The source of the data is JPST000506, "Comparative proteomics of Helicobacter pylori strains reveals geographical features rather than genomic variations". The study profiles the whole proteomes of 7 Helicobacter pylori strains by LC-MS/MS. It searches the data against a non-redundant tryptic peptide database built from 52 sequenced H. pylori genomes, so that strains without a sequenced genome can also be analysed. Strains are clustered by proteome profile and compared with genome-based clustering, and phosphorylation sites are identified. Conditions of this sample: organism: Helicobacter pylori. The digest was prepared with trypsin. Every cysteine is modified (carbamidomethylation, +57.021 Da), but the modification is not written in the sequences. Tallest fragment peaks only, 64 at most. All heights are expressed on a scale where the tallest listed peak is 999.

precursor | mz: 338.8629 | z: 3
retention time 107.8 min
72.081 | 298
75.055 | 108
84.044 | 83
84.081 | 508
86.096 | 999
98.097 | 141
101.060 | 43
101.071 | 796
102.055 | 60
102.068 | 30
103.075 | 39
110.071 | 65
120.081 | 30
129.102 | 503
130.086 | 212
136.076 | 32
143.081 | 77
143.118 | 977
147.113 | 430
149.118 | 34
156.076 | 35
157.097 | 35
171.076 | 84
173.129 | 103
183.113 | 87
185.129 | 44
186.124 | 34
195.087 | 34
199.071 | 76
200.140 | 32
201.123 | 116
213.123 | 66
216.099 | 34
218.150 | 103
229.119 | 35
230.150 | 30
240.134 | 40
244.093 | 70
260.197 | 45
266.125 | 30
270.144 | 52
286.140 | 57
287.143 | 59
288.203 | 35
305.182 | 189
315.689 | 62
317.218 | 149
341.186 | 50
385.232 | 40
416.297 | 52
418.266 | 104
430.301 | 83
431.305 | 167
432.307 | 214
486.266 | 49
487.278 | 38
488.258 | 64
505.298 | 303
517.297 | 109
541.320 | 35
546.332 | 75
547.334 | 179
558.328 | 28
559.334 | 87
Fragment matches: no assignments
Candidate sequences: no peptide assigned
Observed mass: 1013.567 Da